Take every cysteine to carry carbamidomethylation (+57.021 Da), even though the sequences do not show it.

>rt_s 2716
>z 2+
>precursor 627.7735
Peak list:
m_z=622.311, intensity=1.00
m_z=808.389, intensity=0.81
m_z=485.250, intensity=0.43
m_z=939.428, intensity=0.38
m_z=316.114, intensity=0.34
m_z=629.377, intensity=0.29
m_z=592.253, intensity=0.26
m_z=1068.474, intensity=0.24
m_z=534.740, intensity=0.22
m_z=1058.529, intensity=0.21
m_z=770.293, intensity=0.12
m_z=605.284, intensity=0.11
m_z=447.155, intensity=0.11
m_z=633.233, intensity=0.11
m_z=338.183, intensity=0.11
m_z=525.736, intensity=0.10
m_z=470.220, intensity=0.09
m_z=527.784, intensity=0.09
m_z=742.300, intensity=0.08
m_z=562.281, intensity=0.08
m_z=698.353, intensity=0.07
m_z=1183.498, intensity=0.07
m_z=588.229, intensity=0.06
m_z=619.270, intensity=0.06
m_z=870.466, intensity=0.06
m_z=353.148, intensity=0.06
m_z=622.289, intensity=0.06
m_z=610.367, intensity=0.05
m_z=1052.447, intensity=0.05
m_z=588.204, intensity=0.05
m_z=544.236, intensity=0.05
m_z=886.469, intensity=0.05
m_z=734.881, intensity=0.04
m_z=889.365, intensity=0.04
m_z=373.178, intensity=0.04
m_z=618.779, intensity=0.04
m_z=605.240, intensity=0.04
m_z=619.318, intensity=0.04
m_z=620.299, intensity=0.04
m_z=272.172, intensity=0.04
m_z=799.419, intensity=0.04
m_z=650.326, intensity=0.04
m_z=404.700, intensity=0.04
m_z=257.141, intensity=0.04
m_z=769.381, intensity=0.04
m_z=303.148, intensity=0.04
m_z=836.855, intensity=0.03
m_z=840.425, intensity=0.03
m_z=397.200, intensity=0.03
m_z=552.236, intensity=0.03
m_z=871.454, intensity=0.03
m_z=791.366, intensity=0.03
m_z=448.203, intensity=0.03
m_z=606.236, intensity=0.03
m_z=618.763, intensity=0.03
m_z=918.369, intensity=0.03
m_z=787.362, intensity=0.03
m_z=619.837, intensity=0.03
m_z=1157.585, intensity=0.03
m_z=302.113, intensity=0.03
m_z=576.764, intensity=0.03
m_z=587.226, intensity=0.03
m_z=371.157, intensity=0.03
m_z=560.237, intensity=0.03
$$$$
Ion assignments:
mz,ion
303.148,y4-NH3 2+
316.114,b3
338.183,y2
404.700,y5 2+
447.155,b4
470.220,y6 2+
485.250,y3
525.736,y7-H2O 2+
534.740,y7 2+
592.253,y8 2+
605.240,a5
605.284,y4-NH3
618.763,precursor-H2O 2+
622.311,y4
633.233,b5
742.300,a6
770.293,b6
791.366,y5-NH3
808.389,y5
939.428,y6
1068.474,y7
1183.498,y8
Proposed sequence: ADEMWHFYR
ID confidence: 99%
Mods: none
Molecular formula: C58H75N15O15S
Monoisotopic mass: 1253.5288 Da
Precursor mass error: +2.9 ppm
Share of listed intensity explained: 68%
Cleavages seen: 7 of 8
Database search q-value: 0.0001

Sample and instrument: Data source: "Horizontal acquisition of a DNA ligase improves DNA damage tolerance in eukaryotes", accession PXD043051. Derived from Adineta vaga. The sample: material: whole animal soluble protein extract. Protease for the digest: trypsin. The data come from timsTOF Pro.